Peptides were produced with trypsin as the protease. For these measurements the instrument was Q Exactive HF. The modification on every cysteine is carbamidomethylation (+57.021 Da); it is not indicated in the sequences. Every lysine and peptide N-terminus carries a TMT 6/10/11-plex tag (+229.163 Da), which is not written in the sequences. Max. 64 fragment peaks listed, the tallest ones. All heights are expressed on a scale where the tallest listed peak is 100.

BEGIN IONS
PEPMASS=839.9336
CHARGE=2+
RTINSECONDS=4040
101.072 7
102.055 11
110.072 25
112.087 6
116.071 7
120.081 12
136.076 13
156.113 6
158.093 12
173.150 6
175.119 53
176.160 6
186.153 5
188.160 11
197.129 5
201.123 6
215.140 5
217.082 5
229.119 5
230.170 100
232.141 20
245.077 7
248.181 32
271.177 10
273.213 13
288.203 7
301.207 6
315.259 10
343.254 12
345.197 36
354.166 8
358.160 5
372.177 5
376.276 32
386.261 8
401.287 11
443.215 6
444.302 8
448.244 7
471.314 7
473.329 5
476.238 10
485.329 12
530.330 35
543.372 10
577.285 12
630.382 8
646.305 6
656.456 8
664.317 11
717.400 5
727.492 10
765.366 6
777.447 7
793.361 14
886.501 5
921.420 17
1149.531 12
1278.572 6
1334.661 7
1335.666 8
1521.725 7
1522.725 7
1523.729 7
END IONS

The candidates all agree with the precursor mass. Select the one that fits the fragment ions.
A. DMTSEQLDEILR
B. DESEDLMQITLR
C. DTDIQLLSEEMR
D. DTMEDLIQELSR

DMTSEQLDEILR, option A.

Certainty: 0.99
What each peak is: Imm-Q at 101.072; Imm-E at 102.055; Imm-R-NH3 at 112.087; y1-NH3 at 158.093; y1 at 175.119; intact tag at 230.170; y2-NH3 at 271.177; y2 at 288.203; b1 at 345.197; internal-LDE at 358.160; y3 at 401.287; a2 at 448.244; b2 at 476.238; y4 at 530.330; b3 at 577.285; b4-H2O at 646.305; b4 at 664.317; a5 at 765.366; b5 at 793.361; y7 at 886.501; b6 at 921.420; b8 at 1149.531; b9 at 1278.572; y11 at 1334.661; y11 isotope at 1335.666